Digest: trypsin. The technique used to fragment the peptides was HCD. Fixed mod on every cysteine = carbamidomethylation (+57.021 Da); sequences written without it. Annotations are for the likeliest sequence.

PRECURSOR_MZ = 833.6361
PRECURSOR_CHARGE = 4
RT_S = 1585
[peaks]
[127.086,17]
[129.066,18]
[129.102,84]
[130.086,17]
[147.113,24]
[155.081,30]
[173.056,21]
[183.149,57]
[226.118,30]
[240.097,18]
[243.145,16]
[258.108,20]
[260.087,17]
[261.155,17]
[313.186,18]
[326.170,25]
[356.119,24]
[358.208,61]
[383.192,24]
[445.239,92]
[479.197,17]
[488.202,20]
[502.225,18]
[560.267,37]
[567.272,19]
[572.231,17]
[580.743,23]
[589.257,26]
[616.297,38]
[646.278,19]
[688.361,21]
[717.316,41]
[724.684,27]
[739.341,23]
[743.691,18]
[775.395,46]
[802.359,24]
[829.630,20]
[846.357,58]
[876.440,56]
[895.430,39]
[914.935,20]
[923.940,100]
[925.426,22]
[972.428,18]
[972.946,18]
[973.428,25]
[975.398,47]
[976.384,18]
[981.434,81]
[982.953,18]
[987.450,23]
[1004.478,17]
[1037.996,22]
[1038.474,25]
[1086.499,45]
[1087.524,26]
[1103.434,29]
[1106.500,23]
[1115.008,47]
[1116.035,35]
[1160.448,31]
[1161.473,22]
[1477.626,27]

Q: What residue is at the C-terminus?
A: Lysine, K.

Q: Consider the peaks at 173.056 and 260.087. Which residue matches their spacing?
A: Observed 87.031, residue mass 87.032, matched to serine (S).

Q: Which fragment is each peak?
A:
ion	m/z
internal GP-CO	127.086
internal GA	129.066
y1-H2O	129.102
y1-NH3	130.086
y1	147.113
internal GP	155.081
b2	173.056
internal EQ-H2O	240.097
y2-H2O	243.145
internal EQ	258.108
b3	260.087
y2	261.155
internal PSK	313.186
internal PID	326.170
b4-H2O	356.119
y3	358.208
internal GPID	383.192
y4	445.239
b10-H2O++	479.197
b10++	488.202
b5	502.225
y5	560.267
y10++	567.272
b6-NH3	572.231
b12++	580.743
b6	589.257
y18+++	616.297
b7	646.278
y6	688.361
b8	717.316
y21+++	724.684
y14++	739.341
y22+++	743.691
y7	775.395
b9	846.357
y8	876.440
y17++	895.430
y18-H2O++	914.935
y18++	923.940
y19-NH3++	972.946
b10	975.398
y20++	1037.996

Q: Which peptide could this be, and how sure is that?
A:
#1 DGSNKSGAEEQGPIDGPSKSGAEEQTSKDSPNK, 0.99

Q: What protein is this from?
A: Trans-Golgi network integral membrane protein 2 (TGOLN2, O43493), residues 219 to 251.

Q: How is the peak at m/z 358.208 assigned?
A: What appears at m/z 358.208 is y3, namely the last 3 residues (PNK), charge 1+.